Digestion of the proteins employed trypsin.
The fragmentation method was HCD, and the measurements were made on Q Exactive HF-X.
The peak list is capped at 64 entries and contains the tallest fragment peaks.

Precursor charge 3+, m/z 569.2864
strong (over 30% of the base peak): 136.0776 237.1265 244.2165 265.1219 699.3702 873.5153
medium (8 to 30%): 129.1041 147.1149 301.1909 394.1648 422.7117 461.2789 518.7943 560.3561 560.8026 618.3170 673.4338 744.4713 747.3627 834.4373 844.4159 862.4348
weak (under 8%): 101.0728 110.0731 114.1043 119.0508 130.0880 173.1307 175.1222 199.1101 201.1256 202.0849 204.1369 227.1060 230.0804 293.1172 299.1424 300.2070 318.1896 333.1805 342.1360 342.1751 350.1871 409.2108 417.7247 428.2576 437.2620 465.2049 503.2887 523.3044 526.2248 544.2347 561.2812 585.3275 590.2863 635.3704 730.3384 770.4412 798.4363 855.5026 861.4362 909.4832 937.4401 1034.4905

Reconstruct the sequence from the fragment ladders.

The precursor is at m/z 569.2864, its charge is 3+, and its neutral mass is 1704.837 Da.

y series, read from the C-terminus, starting from water plus a proton (19.018):
y1 147.1149: +128.0971 = K
y2 204.1369: +57.0220 = G
y3 301.1909: +97.0540 = P
y5 503.2887: +202.0978 = possibly T + T
y6 618.3170: +115.0283 = D
y7 747.3627: +129.0457 = E
y8 844.4159: +97.0532 = P
Remainder from the last y ion to MH+: 861.43 = unidentified residues

b series from the N-terminal end, starting value H+ (1.007):
b? 585.3275: +584.3202 = unidentified residues
b? 699.3702: +114.0427 = N
b? 862.4348: +163.0646 = Y

Sequence with mass gaps: <gap 584.3202>NYPED<gap 202.0978>PGK.

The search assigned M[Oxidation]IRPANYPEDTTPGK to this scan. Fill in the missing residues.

The gap of 584.3202 is M[Oxidation]IRPA, calculated 584.310.
The gap of 202.0978 is TT, calculated 202.095.
The peptide's calculated mass is 1704.814 Da.

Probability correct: 99%
Labelled peaks: {"y1": 147.11, "y2": 204.14, "y3": 301.19, "y5": 503.29, "y6": 618.32, "y7": 747.36, "y8": 844.42, "y8 2+": 422.71, "b5": 585.33, "b6": 699.37, "b6 2+": 350.19, "b7": 862.43, "y1-H2O": 129.10, "y1-NH3": 130.09, "y7-NH3": 730.34, "b6-CH4SO": 635.37, "b7-CH4SO": 798.44, "a7": 834.44, "int PED": 342.14, "int PEDTT": 544.23, "immonium Y": 136.08}
Apparently also in the isolation window: TYEAIVKGEK (2+, m/z 569.32): b2 265.12, y3 333.18, b3 394.16, y4 461.28, b4 465.20, y6 673.43, y7 744.47, y8 873.52